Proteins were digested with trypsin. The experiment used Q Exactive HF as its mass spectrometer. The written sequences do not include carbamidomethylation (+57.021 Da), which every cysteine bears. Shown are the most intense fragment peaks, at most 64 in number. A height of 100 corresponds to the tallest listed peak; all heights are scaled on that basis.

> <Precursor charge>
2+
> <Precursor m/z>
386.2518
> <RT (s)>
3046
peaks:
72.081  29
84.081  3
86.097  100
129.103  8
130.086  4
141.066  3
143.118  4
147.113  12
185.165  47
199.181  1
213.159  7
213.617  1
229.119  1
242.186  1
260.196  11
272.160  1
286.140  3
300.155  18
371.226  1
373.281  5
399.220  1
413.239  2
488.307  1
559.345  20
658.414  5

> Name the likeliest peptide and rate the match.
LVADLLK
Estimated confidence: 99%

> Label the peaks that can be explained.
72.081  immonium V
84.081  immonium K-NH3
86.097  immonium L/I
129.103  y(1)-H2O
130.086  y(1)-NH3
147.113  y(1)
185.165  a(2)
213.159  b(2)
229.119  internal-DL
242.186  y(2)-H2O
260.196  y(2)
286.140  internal-VAD
300.155  internal-ADL
371.226  a(4)
373.281  y(3)
399.220  b(4)
413.239  internal-ADLL
488.307  y(4)
559.345  y(5)
658.414  y(6)

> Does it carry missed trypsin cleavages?
Missed sites: 0.

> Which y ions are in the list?
y1, y2, y3, y4, y5 and y6.

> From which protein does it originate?
Ribose-phosphate pyrophosphokinase (prs, A0A4Y3QIC6, Microbacterium testaceum), residues 135 to 141; number of other genes with the same peptide: 1.

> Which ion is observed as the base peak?
The ion observed at m/z 86.097 is immonium L/I. It represents the immonium ion of leucine or isoleucine.